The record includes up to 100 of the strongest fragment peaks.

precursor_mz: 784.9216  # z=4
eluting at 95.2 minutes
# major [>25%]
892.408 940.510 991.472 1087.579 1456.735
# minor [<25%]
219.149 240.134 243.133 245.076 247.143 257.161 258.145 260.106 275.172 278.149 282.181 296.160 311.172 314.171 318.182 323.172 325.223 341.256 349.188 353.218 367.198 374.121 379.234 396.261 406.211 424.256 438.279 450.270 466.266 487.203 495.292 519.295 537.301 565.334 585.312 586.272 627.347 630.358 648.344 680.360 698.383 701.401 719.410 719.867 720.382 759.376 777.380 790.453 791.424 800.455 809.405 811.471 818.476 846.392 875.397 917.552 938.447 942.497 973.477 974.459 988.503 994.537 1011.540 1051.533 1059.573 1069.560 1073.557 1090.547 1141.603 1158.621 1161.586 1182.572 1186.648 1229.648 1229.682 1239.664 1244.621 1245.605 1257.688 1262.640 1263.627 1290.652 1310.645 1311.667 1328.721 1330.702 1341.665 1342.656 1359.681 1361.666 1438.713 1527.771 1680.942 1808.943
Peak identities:
275.172,y2
406.211,y3
519.295,y4
648.344,y5
777.380,y6
892.408,y7
991.472,y8
1090.547,y9
1161.586,y10
1262.640,y11
1359.681,y12
1456.735,y13
1527.771,y14
1808.943,y17
341.256,b3
627.347,b6
698.383,b7
811.471,b8
940.510,b9
1087.579,b10
1186.648,b11
1257.688,b12
1328.721,b13
1680.942,b17
257.161,y2-H2O
258.145,y2-NH3
759.376,y6-H2O
973.477,y8-H2O
974.459,y8-NH3
1244.621,y11-H2O
1245.605,y11-NH3
1341.665,y12-H2O
1342.656,y12-NH3
1438.713,y13-H2O
719.867,y13-H2O^2
495.292,b5-NH3
1069.560,b10-H2O
585.312,b11-NH3^2
1239.664,b12-H2O
1229.682,a12
219.149,internal-FV-CO
240.134,internal-AAP
243.133,internal-LE
245.076,internal-DE
247.143,internal-FV
260.106,internal-MQ
278.149,internal-PPT-H2O
282.181,internal-PAL
296.160,internal-PPT
311.172,internal-AAPA
314.171,internal-ALE
318.182,internal-FVA
353.218,internal-APAL
367.198,internal-APPT
374.121,internal-DEE
379.234,internal-LAPP
450.270,internal-PALAP
466.266,internal-PPTAV
487.203,internal-DEEL
565.334,internal-PPTAVV
Assignment: KLVGNN(deam)ALEFVAAPALAPPTAVVDEELMQK (0.85); else KLVGN(deam)NALEFVAAPALAPPTAVVDEELMQK (0.10)
The site of the modification is ambiguous.
Precursor mass error: +1.5 ppm | Share of listed intensity explained: 82% | Residues whose order the peaks leave open: K1-V3, G4-N6, P14-L16, Q29-K30

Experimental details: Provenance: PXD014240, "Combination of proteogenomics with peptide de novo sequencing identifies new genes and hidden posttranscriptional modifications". Sample: Sordaria macrospora. Experimental condition: strain: R19027 (wild type); genotype: wild type; genome: PRJNA391581; material: mycelium; time: 7 days; medium: BMM liquid medium; method: trypsin digestion, pH 8. Digest: trypsin.